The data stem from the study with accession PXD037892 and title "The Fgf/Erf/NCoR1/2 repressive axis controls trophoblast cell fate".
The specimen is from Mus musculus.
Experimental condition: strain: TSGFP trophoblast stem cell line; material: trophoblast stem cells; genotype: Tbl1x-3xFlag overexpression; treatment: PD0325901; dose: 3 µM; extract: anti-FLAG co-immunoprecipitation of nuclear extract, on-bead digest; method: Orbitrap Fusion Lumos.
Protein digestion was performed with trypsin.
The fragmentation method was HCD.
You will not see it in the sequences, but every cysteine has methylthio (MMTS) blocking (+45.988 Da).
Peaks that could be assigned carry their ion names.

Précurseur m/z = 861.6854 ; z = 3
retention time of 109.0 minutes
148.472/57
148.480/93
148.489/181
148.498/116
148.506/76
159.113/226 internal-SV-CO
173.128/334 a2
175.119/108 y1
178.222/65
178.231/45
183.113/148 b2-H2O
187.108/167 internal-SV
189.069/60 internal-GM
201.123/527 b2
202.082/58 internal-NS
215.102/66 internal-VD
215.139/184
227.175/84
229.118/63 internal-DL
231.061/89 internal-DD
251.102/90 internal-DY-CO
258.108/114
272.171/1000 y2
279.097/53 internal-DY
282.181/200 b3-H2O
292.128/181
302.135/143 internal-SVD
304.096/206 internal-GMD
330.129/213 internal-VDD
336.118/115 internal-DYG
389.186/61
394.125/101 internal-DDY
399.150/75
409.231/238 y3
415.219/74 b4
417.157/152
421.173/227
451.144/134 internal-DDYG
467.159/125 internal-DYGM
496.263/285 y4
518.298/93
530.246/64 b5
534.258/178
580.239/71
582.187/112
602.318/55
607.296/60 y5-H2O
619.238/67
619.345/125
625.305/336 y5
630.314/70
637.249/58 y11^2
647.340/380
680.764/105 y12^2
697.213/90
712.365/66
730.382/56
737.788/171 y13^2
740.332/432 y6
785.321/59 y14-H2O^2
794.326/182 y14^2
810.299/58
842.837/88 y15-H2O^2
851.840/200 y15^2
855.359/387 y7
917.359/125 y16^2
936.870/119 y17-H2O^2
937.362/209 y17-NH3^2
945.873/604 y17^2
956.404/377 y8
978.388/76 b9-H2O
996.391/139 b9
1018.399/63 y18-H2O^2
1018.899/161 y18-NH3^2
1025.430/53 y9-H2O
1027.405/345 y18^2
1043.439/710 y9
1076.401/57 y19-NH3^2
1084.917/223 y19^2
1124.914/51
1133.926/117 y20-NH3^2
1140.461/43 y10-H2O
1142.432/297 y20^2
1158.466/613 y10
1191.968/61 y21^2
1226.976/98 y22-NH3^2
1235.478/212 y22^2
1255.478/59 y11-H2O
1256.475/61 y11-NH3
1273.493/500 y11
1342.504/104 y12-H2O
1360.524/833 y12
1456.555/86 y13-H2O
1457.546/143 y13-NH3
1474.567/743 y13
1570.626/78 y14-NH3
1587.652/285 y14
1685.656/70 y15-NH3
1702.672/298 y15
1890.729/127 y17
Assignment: ISVDDYGMDLNSDDSTDDESHPR
Chance of being right: 99%
PTMs: none | Molecular formula: C103H155N29O47S | Theoretical neutral mass: 2582.0351 Da | Precursor mass error: -0.3 ppm | Matched intensity: 83% | Cleavages seen: 22 of 22